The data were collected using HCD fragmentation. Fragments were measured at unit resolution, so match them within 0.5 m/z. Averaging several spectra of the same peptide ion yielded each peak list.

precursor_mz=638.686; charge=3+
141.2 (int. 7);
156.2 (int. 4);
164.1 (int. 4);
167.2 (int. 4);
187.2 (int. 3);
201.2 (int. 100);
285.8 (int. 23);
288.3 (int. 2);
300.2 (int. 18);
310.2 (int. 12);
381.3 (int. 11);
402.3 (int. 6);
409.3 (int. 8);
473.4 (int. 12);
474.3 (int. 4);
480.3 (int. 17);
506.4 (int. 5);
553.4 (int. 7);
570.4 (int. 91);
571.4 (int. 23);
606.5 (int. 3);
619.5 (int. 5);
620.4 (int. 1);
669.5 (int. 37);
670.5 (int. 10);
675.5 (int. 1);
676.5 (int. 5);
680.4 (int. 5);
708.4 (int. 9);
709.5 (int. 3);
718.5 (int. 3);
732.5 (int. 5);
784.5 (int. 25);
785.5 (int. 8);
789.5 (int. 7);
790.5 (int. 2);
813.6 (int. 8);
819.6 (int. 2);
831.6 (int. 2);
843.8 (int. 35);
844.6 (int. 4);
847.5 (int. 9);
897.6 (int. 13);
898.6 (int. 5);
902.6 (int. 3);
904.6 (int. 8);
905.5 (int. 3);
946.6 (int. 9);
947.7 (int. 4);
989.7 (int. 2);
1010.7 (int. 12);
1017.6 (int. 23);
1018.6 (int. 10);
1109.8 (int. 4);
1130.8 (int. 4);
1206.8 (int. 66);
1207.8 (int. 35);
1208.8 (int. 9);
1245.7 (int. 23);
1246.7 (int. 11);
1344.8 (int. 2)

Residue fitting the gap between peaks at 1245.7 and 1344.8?
Peak-to-peak difference 99.1; matches valine (V), residue mass 99.1.

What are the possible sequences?
DLAVDGHPVLLDVPANIR - high

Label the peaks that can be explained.
288.3 -> y2+ | 402.3 -> y3+ | 473.4 -> y4+ | 570.4 -> y5+ | 285.8 -> y5++ | 669.5 -> y6+ | 784.5 -> y7+ | 897.6 -> y8+ | 1010.7 -> y9+ | 1109.8 -> y10+ | 1206.8 -> y11+ | 843.8 -> y16++ | 300.2 -> b3+ | 708.4 -> b7+ | 904.6 -> b9+ | 1017.6 -> b10+ | 1130.8 -> b11+ | 1245.7 -> b12+ | 1344.8 -> b13+ | 381.3 -> b4-H2O+ | 201.2 -> a2+ | 680.4 -> a7+ | 474.3 -> y4+ 13C | 670.5 -> y6+ 13C | 709.5 -> b7+ 13C | 785.5 -> y7+ 13C | 898.6 -> y8+ 13C | 905.5 -> b9+ 13C | 1018.6 -> b10+ 13C | 1207.8 -> y11+ 13C | 1246.7 -> b12+ 13C